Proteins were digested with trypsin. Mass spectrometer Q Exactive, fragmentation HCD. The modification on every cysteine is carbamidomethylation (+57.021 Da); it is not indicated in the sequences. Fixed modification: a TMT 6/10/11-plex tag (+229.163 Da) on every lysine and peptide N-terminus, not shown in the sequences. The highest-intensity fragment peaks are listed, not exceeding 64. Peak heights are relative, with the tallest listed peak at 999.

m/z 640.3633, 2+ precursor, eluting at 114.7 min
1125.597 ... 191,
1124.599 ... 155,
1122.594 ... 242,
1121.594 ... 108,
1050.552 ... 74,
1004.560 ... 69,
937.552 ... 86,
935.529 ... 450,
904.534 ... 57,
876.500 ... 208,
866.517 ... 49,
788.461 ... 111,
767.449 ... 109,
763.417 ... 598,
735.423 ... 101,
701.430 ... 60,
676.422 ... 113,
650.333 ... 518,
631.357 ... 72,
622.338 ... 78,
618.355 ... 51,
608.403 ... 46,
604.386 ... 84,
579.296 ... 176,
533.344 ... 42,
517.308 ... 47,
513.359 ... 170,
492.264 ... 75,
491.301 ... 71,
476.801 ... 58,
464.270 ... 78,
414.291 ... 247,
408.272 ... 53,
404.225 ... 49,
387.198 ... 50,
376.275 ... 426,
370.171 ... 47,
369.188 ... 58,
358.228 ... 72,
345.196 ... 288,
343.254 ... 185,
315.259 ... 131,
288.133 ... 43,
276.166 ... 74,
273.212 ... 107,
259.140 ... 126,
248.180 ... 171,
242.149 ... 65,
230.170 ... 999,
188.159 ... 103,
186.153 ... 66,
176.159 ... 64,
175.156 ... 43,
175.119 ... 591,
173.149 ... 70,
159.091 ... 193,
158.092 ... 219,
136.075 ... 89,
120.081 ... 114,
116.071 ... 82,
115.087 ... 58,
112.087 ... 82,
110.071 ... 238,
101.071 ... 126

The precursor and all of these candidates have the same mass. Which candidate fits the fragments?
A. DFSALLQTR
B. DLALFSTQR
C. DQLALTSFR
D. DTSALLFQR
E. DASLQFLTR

Choice A (DFSALLQTR). How many b and y ions match? 14 for A, 5 for B, 3 for C, 4 for D and 5 for E.

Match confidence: almost certain
Ion assignments: 175.12 (y1) | 276.17 (y2) | 404.23 (y3) | 517.31 (y4) | 701.43 (y6) | 788.46 (y7) | 935.53 (y8) | 345.20 (b1) | 492.26 (b2) | 579.30 (b3) | 650.33 (b4) | 763.42 (b5) | 876.50 (b6) | 1004.56 (b7) | 158.09 (y1-NH3) | 259.14 (y2-NH3) | 387.20 (y3-NH3) | 464.27 (a2) | 622.34 (a4) | 735.42 (a5) | 631.36 (precursor-H2O(2+)) | 242.15 (int LQ) | 101.07 (immonium Q) | 112.09 (immonium R-NH3) | 120.08 (immonium F) | 230.17 (whole tag)